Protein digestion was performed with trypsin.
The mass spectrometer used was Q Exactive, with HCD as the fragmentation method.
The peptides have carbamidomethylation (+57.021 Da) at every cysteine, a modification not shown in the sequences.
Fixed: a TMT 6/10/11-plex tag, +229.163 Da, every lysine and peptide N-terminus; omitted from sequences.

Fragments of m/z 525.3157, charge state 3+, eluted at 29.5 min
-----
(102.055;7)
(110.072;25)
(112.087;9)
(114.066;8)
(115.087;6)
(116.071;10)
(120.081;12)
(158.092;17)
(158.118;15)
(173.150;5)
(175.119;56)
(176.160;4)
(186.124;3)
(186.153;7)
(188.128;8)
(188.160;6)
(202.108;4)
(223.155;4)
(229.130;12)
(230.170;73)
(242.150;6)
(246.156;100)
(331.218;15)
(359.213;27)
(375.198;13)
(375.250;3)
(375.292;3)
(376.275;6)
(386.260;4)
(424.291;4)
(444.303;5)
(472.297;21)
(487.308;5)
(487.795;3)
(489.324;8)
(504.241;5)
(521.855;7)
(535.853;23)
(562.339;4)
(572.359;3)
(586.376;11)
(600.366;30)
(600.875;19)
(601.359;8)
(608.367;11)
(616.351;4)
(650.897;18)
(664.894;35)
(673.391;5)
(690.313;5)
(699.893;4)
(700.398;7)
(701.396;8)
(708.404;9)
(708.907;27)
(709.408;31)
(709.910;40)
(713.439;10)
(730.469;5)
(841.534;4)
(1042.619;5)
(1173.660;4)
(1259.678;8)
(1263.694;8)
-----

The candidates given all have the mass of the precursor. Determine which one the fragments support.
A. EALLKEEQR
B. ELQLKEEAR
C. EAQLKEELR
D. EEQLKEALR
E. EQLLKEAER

Answer: B

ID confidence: 99%
Interpreted peaks: 102.055 [immonium E], 112.087 [immonium R-NH3], 158.092 [y1-NH3], 175.119 [y1], 229.130 [y2-NH3], 230.170 [cleaved tag], 242.150 [LQ internal], 246.156 [y2], 331.218 [a1], 359.213 [b1], 375.198 [y3], 444.303 [a2], 472.297 [b2], 487.308 [KE internal], 487.795 [y6++], 504.241 [y4], 535.853 [b5++], 572.359 [a3], 608.367 [y8++], 616.351 [KEE internal], 664.894 [b7++], 713.439 [b4]